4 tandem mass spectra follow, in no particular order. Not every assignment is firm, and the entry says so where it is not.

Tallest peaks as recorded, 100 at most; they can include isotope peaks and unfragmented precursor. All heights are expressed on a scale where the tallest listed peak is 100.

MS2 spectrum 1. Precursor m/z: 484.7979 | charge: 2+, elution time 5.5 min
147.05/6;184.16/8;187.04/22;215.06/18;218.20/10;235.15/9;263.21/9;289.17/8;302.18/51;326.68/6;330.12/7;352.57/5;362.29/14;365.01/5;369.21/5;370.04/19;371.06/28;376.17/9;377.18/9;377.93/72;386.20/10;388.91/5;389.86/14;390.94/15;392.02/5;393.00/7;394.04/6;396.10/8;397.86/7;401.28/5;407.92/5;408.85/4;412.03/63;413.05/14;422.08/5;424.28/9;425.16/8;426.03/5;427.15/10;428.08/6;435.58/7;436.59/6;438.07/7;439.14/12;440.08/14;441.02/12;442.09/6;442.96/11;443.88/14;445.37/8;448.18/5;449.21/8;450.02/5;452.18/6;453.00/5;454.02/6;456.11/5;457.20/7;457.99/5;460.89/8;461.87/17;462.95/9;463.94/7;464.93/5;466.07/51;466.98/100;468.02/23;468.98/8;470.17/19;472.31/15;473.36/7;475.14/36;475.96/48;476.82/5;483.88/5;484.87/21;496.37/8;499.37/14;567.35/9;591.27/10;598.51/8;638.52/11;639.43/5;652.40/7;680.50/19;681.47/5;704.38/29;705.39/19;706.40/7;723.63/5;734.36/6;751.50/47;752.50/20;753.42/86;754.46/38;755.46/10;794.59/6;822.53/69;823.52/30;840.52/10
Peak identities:
- y1, 147.05
- a2, 187.04
- b2, 215.06
- y2, 218.20
- y3, 289.17
- b3, 371.06
- y7++, 377.93
- b8++, 412.03
- b4-H2O, 452.18
- b4, 470.17
- prec-H2O++, 475.96
- y5, 499.37
- b5, 567.35
- y6, 598.51
- b6, 680.50
- b6 iso1, 681.47
- b7-NH3, 734.36
- b7, 751.50
- b7 iso1, 752.50
- y7, 754.46
- y7 iso1, 755.46
- b8, 822.53
- b8 iso1, 823.52
Rank 1: VDRVPLAAK
Confidence: high, 99%

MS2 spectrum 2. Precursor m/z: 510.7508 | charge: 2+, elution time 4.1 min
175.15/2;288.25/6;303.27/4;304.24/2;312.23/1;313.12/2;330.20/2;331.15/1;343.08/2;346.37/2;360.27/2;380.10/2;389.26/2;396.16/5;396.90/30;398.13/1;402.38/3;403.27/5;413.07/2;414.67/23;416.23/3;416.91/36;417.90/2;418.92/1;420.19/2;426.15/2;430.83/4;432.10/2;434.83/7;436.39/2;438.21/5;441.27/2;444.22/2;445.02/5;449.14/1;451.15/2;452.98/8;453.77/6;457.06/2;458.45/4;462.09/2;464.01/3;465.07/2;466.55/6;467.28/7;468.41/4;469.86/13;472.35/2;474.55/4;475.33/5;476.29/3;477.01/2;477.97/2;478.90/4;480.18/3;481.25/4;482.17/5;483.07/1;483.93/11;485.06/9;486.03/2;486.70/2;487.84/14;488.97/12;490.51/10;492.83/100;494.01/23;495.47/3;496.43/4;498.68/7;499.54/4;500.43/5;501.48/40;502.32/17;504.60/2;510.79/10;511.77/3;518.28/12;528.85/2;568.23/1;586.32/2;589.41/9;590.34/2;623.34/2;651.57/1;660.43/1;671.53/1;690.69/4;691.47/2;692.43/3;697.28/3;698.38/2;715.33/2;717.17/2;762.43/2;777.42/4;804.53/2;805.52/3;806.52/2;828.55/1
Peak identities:
- y2, 288.25
- b3-H2O, 313.12
- y3, 416.91
- y3 iso1, 417.90
- prec-H2O++, 501.48
- y4, 518.28
- b6-H2O, 586.32
- y5, 589.41
- y5 iso1, 590.34
- y7, 777.42
Rank 1: ENSTATEIR
Confidence: fairly high, 90%

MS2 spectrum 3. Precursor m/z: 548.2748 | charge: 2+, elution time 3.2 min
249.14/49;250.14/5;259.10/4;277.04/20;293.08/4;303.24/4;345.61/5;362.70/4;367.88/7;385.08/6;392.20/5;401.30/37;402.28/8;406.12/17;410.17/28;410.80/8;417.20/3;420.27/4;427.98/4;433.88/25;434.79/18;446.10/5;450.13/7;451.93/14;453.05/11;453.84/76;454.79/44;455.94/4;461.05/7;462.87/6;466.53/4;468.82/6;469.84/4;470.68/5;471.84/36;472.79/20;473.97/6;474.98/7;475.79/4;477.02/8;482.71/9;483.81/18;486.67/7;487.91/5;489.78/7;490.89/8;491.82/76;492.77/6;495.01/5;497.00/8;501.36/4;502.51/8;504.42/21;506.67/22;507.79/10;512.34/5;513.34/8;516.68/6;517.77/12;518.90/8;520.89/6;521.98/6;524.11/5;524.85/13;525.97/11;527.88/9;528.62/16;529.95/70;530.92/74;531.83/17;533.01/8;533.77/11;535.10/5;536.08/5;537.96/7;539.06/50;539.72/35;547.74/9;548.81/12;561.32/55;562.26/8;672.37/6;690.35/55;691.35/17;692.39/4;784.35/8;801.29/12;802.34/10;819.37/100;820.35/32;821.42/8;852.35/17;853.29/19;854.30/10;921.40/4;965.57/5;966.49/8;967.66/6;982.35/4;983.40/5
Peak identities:
- a2, 249.14
- b2-H2O, 259.10
- b2, 277.04
- y2, 303.24
- b3, 406.12
- y7++, 410.17
- y3, 417.20
- y8++, 491.82
- y4, 504.42
- prec-H2O++, 539.06
- y5, 561.32
- y5 iso1, 562.26
- y6-H2O, 672.37
- y6, 690.35
- y6 iso1, 691.35
- y7, 819.37
- y7 iso1, 820.35
- b8, 921.40
Rank 1: LYEEGSNKR
Confidence: high, 98%

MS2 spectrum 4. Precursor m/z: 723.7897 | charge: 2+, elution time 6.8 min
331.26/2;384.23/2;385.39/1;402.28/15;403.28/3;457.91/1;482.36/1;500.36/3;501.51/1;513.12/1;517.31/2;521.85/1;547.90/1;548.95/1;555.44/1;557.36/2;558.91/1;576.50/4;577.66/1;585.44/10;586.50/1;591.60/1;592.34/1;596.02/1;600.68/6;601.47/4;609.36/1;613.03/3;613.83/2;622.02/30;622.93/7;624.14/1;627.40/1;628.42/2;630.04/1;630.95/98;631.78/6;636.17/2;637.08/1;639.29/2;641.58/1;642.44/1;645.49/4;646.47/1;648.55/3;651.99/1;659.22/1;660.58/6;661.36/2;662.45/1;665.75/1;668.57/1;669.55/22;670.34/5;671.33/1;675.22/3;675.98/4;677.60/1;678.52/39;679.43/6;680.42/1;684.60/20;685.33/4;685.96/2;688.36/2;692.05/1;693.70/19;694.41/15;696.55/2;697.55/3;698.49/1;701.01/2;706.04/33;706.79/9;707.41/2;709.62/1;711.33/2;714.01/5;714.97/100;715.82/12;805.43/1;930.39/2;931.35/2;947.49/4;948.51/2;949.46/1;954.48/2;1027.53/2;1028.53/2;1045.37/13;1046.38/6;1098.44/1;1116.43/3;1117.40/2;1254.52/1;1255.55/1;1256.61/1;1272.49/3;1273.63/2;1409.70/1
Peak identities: none made
Rank 1: unidentified

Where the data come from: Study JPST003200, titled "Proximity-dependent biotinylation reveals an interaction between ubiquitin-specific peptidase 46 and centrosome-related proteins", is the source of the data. The sample was prepared from Mus musculus. The digest was prepared with trypsin. The fragment scans are low resolution (about ±0.5 m/z).